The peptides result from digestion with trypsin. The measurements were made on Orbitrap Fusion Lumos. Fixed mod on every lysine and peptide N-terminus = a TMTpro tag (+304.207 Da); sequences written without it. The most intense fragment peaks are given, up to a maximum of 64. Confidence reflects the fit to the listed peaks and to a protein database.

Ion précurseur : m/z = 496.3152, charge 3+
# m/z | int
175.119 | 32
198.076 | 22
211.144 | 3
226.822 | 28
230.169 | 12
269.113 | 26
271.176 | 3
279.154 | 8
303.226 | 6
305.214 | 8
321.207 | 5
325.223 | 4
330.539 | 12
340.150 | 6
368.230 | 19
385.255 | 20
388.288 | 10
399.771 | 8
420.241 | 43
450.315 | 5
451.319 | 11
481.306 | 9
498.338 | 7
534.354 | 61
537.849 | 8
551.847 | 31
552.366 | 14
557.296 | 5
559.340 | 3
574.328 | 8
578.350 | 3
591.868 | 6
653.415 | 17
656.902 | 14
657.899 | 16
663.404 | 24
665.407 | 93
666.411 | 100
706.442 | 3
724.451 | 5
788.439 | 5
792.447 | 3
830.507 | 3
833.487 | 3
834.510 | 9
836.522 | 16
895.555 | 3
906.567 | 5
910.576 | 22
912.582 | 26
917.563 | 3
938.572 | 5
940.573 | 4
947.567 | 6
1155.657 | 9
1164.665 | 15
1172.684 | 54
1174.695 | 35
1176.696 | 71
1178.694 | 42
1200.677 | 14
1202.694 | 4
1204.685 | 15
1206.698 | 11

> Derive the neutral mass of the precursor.
M = (m/z − 1.00728) × 3 = 1485.924 Da.

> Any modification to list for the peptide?
None to report.

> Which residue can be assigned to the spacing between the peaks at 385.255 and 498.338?
A difference of 113.083 is observed; it matches leucine or isoleucine (L/I), residue mass 113.084.

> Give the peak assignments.
175.119 y1 | 385.255 y3 | 498.338 y4 | 534.354 y6(2+) | 420.241 b1 | 557.296 b2 | 279.154 b2(2+) | 551.847 b4(2+) | 271.176 y2-NH3 | 368.230 y3-NH3 | 305.214 cleaved tag

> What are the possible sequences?
DHKLPIR (prob. 95%)

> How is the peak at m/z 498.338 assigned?
m/z: 498.338 | Ion: y4 | Description: the last 4 residues (LPIR), charge 1+

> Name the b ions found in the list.
b1, b2 and b4.

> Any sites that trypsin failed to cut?
The sequence shows 1: after K3.